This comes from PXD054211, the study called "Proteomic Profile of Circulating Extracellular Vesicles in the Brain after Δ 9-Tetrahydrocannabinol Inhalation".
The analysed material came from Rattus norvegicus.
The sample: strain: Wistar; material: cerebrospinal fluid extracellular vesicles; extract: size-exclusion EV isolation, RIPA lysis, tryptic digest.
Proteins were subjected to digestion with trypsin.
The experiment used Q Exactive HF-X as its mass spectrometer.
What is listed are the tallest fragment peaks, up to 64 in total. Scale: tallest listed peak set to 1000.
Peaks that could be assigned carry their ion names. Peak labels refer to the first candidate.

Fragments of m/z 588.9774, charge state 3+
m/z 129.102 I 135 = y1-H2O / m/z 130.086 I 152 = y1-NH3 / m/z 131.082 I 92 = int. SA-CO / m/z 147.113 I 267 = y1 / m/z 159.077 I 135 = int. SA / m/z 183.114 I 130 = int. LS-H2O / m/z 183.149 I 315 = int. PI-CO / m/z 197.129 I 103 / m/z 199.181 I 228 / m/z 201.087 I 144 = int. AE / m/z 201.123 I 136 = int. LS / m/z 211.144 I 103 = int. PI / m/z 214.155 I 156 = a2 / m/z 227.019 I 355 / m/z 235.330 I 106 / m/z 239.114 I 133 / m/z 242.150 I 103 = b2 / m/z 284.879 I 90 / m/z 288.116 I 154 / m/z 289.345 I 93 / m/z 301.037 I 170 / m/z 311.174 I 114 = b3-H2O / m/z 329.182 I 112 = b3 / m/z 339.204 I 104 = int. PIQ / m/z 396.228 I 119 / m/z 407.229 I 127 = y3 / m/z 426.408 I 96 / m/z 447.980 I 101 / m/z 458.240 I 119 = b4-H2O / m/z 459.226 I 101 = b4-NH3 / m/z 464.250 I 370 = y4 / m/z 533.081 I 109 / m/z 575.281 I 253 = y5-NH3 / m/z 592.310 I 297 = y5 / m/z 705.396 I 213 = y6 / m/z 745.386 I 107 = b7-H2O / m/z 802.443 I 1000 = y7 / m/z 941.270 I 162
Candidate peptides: {"QLSFSLSAEPIQGPYK": "99%"}
Modified residues: none; Molecular formula: C81H125N19O25; Monoisotopic mass: 1763.9094 Da; Error: +0.5 ppm; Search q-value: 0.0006; Neutral mass: 1763.910 Da; Residues whose order the peaks leave open: Q1-L2, F4-E9, P14-Y15